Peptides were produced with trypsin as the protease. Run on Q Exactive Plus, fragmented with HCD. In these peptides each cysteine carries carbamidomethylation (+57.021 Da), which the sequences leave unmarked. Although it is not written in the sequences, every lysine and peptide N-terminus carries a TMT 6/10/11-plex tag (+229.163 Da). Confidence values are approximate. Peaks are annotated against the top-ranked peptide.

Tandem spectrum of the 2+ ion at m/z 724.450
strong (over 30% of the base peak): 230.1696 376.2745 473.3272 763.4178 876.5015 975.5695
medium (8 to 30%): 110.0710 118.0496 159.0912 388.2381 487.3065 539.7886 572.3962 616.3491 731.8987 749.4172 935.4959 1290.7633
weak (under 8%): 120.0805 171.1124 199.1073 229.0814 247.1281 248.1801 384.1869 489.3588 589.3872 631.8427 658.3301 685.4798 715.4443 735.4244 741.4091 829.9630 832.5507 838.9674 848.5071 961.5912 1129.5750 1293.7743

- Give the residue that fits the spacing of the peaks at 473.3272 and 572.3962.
  The spacing of 99.0690 matches valine (V), whose residue mass is 99.0684.

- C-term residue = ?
  Lysine, K.

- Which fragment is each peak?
  376.2745,y1
473.3272,y2
572.3962,y3
685.4798,y4
832.5507,y5
961.5912,y6
388.2381,b2
487.3065,b3
616.3491,b4
763.4178,b5
876.5015,b6
975.5695,b7
735.4244,a5
848.5071,a6
715.4443,parent-H2O^2+
120.0805,immonium F
230.1696,tag ion

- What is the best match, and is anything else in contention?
  GTVEFLVPK [secure, 99%]

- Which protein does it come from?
  Putative ER to golgi transport protein (CTHT_0017030, G0S2F3, Chaetomium thermophilum), residues 329 to 337.

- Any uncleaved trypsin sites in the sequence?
  Count: 0.

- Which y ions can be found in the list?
  y1, y2, y3, y4, y5 and y6.